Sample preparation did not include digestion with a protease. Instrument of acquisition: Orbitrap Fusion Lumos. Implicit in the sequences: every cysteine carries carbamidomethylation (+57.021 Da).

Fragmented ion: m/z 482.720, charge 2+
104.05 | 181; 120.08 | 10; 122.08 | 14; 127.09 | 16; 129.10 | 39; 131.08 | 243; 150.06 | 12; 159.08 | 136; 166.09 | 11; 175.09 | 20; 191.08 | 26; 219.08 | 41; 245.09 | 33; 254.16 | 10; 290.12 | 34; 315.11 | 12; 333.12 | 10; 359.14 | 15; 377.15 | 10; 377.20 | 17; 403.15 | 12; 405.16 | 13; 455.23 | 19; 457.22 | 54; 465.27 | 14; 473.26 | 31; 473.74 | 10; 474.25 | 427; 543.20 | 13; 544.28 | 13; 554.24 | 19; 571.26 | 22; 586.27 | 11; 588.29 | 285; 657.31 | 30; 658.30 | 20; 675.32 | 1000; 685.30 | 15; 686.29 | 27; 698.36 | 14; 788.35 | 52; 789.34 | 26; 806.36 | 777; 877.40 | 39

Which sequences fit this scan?
SAMSNPRAM
Probability: 0.99

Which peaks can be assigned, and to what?
- 150.06: y1
- 377.20: y3
- 474.25: y4
- 588.29: y5
- 675.32: y6
- 806.36: y7
- 877.40: y8
- 159.08: b2
- 290.12: b3
- 377.15: b4
- 457.22: y4-NH3
- 571.26: y5-NH3
- 657.31: y6-H2O
- 658.30: y6-NH3
- 788.35: y7-H2O
- 789.34: y7-NH3
- 359.14: b4-H2O
- 131.08: a2
- 191.08: int MS-CO
- 219.08: int MS
- 254.16: int PR
- 315.11: int MSN-H2O
- 333.12: int MSN
- 455.23: int SNPR
- 104.05: imm. M

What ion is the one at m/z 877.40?
It is y8 at m/z 877.40: the last 8 residues (AMSNPRAM), charge 1+.